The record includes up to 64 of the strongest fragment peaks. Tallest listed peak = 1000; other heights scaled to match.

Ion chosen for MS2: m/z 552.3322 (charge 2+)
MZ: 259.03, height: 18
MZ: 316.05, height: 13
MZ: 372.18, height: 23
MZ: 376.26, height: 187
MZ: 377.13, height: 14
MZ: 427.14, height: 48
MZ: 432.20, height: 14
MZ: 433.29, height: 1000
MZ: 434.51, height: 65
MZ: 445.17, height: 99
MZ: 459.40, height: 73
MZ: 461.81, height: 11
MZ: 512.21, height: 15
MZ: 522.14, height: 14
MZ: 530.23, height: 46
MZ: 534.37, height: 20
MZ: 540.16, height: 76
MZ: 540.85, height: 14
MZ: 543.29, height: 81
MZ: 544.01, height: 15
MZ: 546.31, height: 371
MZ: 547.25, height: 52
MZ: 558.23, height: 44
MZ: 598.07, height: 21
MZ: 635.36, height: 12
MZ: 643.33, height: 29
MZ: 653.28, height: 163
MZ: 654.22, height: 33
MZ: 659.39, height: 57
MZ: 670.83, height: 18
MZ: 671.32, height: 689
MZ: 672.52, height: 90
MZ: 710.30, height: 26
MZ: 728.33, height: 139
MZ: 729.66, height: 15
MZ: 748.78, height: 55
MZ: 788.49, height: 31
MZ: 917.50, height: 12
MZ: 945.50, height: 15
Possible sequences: {"SVEEILGK(+229.16)": "99%"}
Modified residues: a TMT 6/10/11-plex tag on K8; Molecular formula: C46[13C]4H87N10[15N]O16; Calculated monoisotopic mass: 1102.6437 Da; Precursor error: +5.6 ppm; Bonds covered: 6 of 7; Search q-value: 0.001; Protein's organism: Escherichia coli; Stretches of unproven order: S1-V2
Assigned peaks: 376.26 = y1+; 433.29 = y2+; 546.31 = y3+; 659.39 = y4+; 788.49 = y5+; 459.40 = y6++; 445.17 = b4+; 558.23 = b5+; 671.32 = b6+; 728.33 = b7+; 427.14 = b4-H2O+; 540.16 = b5-H2O+; 653.28 = b6-H2O+; 710.30 = b7-H2O+; 530.23 = a5+; 643.33 = a6+; 543.29 = p-H2O++; 377.13 = y1+ M+1; 547.25 = y3+ M+1; 654.22 = b6-H2O+ M+1; 672.52 = b6+ M+1

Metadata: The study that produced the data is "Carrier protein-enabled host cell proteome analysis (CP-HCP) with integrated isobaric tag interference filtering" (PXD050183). Biological source: Escherichia coli. Sample details: strain: DH5-alpha; material: cell lysate digest; medium: LB broth. Cleavage enzyme: trypsin. Spectra were acquired by CID fragmentation; the instrument was Orbitrap Fusion. Expect fragment mass errors of up to 0.5 m/z.